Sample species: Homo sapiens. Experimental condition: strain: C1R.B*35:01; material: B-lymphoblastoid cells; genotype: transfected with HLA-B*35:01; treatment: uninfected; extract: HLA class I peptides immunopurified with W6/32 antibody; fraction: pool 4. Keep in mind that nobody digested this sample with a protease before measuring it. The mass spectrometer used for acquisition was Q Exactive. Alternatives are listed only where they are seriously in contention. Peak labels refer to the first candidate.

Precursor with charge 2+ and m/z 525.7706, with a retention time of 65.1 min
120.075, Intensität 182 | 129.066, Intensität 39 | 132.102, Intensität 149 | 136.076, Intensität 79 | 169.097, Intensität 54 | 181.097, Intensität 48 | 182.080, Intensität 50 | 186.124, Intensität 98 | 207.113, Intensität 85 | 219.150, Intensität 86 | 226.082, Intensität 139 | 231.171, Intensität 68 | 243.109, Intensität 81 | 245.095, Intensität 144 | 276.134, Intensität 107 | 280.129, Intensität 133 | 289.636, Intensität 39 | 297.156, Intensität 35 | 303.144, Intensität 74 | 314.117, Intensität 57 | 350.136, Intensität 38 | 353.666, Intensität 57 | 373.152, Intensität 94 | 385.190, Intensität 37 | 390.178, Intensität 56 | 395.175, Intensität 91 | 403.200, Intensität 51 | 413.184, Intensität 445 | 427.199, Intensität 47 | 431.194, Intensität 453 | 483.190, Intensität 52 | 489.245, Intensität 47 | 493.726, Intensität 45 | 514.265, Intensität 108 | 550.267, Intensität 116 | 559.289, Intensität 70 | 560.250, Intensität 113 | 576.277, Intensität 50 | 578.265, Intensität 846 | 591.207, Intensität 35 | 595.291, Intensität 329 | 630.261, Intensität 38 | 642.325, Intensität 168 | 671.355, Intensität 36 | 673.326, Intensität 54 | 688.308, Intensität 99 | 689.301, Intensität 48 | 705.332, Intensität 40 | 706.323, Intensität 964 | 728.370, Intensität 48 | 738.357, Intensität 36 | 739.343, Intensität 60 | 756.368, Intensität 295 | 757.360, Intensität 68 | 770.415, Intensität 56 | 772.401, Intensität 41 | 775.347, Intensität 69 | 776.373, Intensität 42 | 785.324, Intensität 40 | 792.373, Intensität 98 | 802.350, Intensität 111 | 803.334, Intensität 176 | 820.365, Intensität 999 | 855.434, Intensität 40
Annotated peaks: y1 = 132.102, b2-CH4SO = 181.097, y2 = 231.171, internal QN = 243.109, b2 = 245.095, internal FQ = 276.134, b3-H2O = 314.117, internal FQN = 390.178, a4 = 403.200, b4-H2O = 413.184, b4 = 431.194, internal VFQN = 489.245, b5-CH4SO = 514.265, a5 = 550.267, internal PSVFQ = 559.289, b5-H2O = 560.250, b5 = 578.265, b6-CH4SO = 642.325, internal PSVFQN = 673.326, b6-H2O = 688.308, b6-NH3 = 689.301, b6 = 706.323, b7-CH4SO = 756.368, a7 = 792.373, b7-H2O = 802.350, b7-NH3 = 803.334, b7 = 820.365, b8-CH4SO = 855.434
Proposed peptide: M(+15.99)PSVFQNVL, 0.98
PTMs: oxidation on M1; Formula: C47H75N11O14S; Precursor error: +4.8 ppm; Bond coverage: 6 of 8; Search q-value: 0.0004; Source protein: Zinc finger protein 217 (ZNF217, O75362); Position in protein: 579-587; Measured neutral mass: 1049.527 Da; Order not shown by the fragments: M1-P2, S3-V4